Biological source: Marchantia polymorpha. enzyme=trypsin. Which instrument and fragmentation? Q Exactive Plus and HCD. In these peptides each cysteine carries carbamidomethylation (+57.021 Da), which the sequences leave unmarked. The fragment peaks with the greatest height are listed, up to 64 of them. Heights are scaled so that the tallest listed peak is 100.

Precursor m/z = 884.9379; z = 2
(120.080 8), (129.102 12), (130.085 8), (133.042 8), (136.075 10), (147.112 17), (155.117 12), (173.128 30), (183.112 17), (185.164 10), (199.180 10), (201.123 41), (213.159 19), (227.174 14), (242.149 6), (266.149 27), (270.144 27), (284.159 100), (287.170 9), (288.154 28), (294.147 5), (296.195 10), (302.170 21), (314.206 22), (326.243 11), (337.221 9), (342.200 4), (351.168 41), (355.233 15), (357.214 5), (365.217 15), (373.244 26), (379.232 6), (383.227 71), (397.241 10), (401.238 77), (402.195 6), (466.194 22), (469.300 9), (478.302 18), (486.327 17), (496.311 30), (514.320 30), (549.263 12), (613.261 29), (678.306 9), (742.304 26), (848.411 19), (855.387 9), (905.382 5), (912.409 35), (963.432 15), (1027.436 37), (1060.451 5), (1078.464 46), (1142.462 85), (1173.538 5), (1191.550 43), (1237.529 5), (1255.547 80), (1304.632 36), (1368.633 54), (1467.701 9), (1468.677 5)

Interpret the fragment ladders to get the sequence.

Precursor: m/z 884.9379; charge: 2+; neutral mass: 1767.861 Da.

With water plus a proton (19.018) as the starting point, the y ladder from the C-terminus reads:
y1 147.112: +128.094 = K
y2 294.147: +147.035 = M(+15.99)
y3 351.168: +57.021 = G
y4 466.194: +115.026 = D
y5 613.261: +147.067 = F
y6 742.304: +129.043 = E
y7 855.387: +113.083 = L/I
y8 912.409: +57.022 = G
y9 1027.436: +115.027 = D
y10 1142.462: +115.026 = D
y11 1255.547: +113.085 = L/I
y12 1368.633: +113.086 = L/I
y13 1467.701: +99.068 = V
Mass difference, last y ion to MH+: 301.17 = residues left unassigned

b ions, from the N-terminus, starting at a proton (1.007):
b2 201.123: +200.116 = perhaps L/I + S, or T + V (order unknown)
b3 302.170: +101.047 = T
b4 401.238: +99.068 = V
b5 514.320: +113.082 = L/I

These singly charged ions give only part of the sequence: <gap 200.116>TVLLDDGLEFDGM[Oxidation]K. Leu and Ile weigh the same, so both are written L.

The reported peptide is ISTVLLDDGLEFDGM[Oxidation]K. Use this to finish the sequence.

The gap of 200.116 is IS, calculated 200.116.
Its calculated mass is 1767.860 Da, and the precursor gives 1767.861.

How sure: 0.99
Fragment matches:
120.080  imm(F)
129.102  y_1-H2O
130.085  y_1-NH3
147.112  y_1
173.128  a_2
183.112  b_2-H2O
185.164  internal VL-CO
199.180  internal LL-CO
201.123  b_2
213.159  internal VL
227.174  internal LL
270.144  internal STV-H2O
284.159  b_3-H2O
287.170  y_3-CH4SO
288.154  internal STV
294.147  y_2
296.195  internal TVL-H2O
302.170  b_3
314.206  internal TVL
326.243  internal VLL
342.200  internal LLD
351.168  y_3
373.244  a_4
383.227  b_4-H2O
401.238  b_4
402.195  y_4-CH4SO
466.194  y_4
486.327  a_5
496.311  b_5-H2O
514.320  b_5
549.263  y_5-CH4SO
613.261  y_5
678.306  y_6-CH4SO
742.304  y_6
848.411  y_8-CH4SO
855.387  y_7
912.409  y_8
963.432  y_9-CH4SO
1027.436  y_9
1078.464  y_10-CH4SO
1142.462  y_10
1191.550  y_11-CH4SO
1237.529  y_11-H2O
1255.547  y_11
1304.632  y_12-CH4SO
1368.633  y_12
1467.701  y_13